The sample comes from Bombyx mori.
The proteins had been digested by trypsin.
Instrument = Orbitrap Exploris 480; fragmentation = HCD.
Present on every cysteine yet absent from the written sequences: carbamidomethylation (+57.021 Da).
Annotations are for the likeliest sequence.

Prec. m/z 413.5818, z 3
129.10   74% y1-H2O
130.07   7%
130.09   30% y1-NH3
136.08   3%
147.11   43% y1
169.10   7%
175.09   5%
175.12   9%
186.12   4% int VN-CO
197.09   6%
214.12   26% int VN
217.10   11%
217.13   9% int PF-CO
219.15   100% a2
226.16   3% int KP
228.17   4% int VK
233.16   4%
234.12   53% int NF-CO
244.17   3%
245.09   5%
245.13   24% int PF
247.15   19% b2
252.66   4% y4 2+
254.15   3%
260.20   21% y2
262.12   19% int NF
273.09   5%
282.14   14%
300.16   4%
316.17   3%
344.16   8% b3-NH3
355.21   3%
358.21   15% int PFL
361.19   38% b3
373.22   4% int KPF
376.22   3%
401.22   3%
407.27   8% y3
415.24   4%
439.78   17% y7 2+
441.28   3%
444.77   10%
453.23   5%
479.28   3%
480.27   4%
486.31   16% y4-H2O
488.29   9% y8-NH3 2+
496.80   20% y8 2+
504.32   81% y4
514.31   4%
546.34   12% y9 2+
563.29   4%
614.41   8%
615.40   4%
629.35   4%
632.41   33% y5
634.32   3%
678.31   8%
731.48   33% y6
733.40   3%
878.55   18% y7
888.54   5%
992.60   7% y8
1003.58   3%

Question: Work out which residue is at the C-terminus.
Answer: K (lysine).

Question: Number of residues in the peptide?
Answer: Length: 10 residues.

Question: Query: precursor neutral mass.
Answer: 1237.724 Da; that is (m/z − 1.00728) times 3.

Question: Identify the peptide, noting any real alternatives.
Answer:
#1 FVNFVKPFLK - 99%